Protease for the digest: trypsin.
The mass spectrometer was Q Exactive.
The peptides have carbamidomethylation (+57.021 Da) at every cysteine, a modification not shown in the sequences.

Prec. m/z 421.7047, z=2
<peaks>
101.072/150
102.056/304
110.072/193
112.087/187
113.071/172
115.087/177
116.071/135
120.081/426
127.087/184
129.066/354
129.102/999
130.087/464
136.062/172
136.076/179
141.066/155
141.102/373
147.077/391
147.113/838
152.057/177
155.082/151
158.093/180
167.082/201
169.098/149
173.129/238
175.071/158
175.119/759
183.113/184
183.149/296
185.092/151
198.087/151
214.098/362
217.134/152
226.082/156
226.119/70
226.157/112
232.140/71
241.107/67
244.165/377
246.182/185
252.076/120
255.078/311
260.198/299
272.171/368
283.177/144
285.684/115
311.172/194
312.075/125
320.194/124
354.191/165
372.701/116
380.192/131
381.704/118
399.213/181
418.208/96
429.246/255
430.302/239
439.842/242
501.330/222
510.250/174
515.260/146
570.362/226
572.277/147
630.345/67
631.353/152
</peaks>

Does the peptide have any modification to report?
Yes, specifically phosphorylation on S3.

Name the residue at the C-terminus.
That is lysine (K).

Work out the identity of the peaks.
ion	m/z
y1+	147.113
y2+	260.198
y4+	430.302
b2+	175.071
y1-H2O+	129.102
y1-NH3+	130.087
y6-H3PO4+	570.362
y6-H3PO4++	285.684
a2+	147.077

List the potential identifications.
SSS(+79.97)AGLLK - secure

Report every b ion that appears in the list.
b2.

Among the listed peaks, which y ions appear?
y1, y2 and y4.